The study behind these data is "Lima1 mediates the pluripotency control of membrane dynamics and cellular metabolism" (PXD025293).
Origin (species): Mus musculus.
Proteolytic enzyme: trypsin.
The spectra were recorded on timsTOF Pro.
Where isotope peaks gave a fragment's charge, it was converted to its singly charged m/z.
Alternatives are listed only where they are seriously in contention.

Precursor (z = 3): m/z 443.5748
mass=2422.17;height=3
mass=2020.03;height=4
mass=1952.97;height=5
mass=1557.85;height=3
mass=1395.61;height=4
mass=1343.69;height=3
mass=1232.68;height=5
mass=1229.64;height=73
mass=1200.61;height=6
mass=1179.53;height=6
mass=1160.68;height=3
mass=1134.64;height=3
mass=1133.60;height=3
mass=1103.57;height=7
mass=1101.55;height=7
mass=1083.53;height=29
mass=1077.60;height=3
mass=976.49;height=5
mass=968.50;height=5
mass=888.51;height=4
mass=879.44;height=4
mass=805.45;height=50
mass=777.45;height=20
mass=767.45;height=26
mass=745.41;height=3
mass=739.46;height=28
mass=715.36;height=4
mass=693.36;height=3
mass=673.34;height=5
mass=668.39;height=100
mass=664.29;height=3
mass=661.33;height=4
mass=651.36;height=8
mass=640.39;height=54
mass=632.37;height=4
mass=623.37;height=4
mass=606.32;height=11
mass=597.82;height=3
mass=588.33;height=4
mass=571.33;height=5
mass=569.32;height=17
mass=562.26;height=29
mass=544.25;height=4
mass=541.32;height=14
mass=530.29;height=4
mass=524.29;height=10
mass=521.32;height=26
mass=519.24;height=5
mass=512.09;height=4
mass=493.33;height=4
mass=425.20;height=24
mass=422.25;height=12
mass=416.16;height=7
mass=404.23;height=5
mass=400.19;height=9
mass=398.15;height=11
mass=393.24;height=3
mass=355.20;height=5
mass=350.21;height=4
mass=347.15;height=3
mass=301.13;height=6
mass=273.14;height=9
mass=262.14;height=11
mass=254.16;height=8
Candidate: VPRPAFVHYDK
Match confidence: high, 99%
Mods: none | Formula: C63H93N17O15 | Share of listed intensity explained: 61% | Bond coverage: 8 of 10 | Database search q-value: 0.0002 | Observed mass: 1327.703 Da | Stretches of unproven order: P2-R3, D10-K11
Fragment assignments: 262.14 (y2), 273.14 (int HY-CO), 301.13 (int HY), 416.16 (int HYD), 422.25 (int PRPA), 425.20 (y3), 493.33 (a5), 521.32 (b5), 544.25 (y4-H2O), 562.26 (y4), 569.32 (int PRPAF), 606.32 (y10-H2O^2+), 640.39 (a6), 651.36 (b6-NH3), 661.33 (y5), 668.39 (b6), 715.36 (int PAFVHY), 739.46 (a7), 767.45 (b7), 879.44 (y7), 976.49 (y8), 1229.64 (y10)